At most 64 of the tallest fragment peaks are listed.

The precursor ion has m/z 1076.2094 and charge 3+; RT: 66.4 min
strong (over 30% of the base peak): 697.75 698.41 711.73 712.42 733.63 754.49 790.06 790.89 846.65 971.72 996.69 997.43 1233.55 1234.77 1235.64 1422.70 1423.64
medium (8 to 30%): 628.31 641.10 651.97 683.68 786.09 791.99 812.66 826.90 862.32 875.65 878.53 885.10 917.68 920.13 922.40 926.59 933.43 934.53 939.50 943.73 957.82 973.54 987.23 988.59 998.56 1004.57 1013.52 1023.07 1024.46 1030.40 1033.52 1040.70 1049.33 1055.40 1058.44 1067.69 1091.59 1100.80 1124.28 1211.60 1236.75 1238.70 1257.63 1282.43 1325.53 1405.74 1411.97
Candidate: IPAIC[Carbamidomethyl]DM[Oxidation]PTELHIALLPPSQNSNTLYSSK
P(correct): 90%
Mods: carbamidomethylation on C5 and oxidation on M7
Mass error: +0.4 ppm
Protein match: Aldehyde oxidase (AOX1, Q06278)
Residues: 1238-1266
Species: Homo sapiens
Order not fixed by the main ion series: I1-L11, P18-Q20, N21-N23, T24-K29
Marked peaks: 697.75 is b12²⁺; 698.41 is y6; 754.49 is b13²⁺; 790.06 is b14²⁺; 846.65 is b15²⁺; 997.43 is b9-H2O; 998.56 is b9-H2O+i; 1013.52 is y9; 1211.60 is y11-NH3; 1257.63 is b11; 1325.53 is y12; 1422.70 is y13; 1423.64 is y13+i

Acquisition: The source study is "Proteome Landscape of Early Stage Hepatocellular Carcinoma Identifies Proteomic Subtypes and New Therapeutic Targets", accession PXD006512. Sample source (organism): Homo sapiens. Protease for the digest: trypsin. How were the spectra acquired? On Orbitrap Fusion, using HCD. Low-resolution MS/MS; allow 0.5 m/z on fragment masses.